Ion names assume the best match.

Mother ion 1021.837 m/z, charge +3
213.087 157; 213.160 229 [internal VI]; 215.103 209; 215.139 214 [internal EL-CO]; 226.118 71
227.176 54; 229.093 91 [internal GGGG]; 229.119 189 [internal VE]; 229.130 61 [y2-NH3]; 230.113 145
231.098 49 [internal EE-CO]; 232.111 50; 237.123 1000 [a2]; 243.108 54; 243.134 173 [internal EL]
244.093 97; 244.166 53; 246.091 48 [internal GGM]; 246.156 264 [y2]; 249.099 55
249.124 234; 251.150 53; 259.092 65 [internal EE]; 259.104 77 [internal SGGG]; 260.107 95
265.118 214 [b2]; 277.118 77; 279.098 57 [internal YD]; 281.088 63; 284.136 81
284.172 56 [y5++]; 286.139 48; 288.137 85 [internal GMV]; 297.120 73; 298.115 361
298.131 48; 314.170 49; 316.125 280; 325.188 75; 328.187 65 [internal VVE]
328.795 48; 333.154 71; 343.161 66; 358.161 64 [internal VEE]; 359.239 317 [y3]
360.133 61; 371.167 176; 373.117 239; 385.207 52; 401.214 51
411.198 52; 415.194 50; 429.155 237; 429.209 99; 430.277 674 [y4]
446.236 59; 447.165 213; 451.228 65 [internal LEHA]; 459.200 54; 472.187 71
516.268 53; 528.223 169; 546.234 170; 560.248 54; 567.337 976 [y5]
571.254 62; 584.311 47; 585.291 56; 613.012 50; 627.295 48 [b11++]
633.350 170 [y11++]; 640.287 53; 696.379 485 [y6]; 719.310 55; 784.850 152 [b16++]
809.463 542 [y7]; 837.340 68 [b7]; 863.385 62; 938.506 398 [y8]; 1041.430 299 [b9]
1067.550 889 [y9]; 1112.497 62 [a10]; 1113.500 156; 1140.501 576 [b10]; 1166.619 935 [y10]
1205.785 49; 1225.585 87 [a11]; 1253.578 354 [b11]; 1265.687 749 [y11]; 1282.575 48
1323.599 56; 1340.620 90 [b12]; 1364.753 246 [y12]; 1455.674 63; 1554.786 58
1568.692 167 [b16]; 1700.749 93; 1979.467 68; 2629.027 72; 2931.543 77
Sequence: TYDADRDGFVISGGGGMVVVEELEHALAR (99%)
Modified residues: none
Formula: C132H207N37O45S
Calculated mass: 3062.4767 Da

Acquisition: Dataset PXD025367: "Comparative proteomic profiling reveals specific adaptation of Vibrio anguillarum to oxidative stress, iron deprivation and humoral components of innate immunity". Material from Vibrio anguillarum was analysed. Proteolysis was carried out with trypsin. Instrument used: Q Exactive. Fragmentation used: HCD.